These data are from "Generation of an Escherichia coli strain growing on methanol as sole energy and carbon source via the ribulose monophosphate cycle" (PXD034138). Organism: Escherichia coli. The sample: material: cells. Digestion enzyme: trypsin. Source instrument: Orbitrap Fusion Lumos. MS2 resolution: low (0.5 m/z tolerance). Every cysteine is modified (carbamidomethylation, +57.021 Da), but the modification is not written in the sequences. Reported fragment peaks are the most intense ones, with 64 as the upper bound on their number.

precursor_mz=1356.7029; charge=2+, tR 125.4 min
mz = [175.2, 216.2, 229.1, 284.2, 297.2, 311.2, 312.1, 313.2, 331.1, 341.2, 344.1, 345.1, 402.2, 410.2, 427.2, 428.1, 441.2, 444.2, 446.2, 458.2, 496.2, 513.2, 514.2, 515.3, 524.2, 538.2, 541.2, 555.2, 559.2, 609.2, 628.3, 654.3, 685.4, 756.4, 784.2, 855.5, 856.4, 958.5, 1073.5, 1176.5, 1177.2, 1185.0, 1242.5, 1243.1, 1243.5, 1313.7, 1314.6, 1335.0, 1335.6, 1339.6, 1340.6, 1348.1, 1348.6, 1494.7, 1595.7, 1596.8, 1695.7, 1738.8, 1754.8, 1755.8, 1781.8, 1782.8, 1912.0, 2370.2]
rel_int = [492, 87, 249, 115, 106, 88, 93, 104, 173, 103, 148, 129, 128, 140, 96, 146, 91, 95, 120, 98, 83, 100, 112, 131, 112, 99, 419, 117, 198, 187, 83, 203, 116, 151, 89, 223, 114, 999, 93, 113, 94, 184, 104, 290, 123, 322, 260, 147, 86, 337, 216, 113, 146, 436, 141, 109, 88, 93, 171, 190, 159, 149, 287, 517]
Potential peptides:
- LDDNTIEISVTPNRADCLGIIGVAR | 0.99
Mods: only the fixed ones | Share of listed intensity explained: 41% | Bonds covered: 13 of 24 | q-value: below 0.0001 | Source protein: Phenylalanine--tRNA ligase beta subunit (pheT, Q8XE32) | Residues: 153-177 | Protein's organism: Escherichia coli | Precursor neutral mass: 2711.391 Da | Residues whose order the peaks leave open: L1-D2, I6-E7, I8-T11, P12-A15, C17-L18, G22-A24
Fragment annotation: 175.2 (y(1)), 229.1 (b(2)), 344.1 (b(3)), 402.2 (y(4)), 441.2 (b(4)-NH3), 458.2 (b(4)), 515.3 (y(5)), 541.2 (b(5)-H2O), 559.2 (b(5)), 628.3 (y(6)), 654.3 (b(6)-H2O), 685.4 (y(7)), 756.4 (y(14)++), 784.2 (b(7)-NH3), 958.5 (y(9)), 1073.5 (y(10)), 1754.8 (b(16)), 1755.8 (b(16) M+1), 1781.8 (y(17)-NH3), 1782.8 (y(17)-NH3 M+1), 1912.0 (y(18))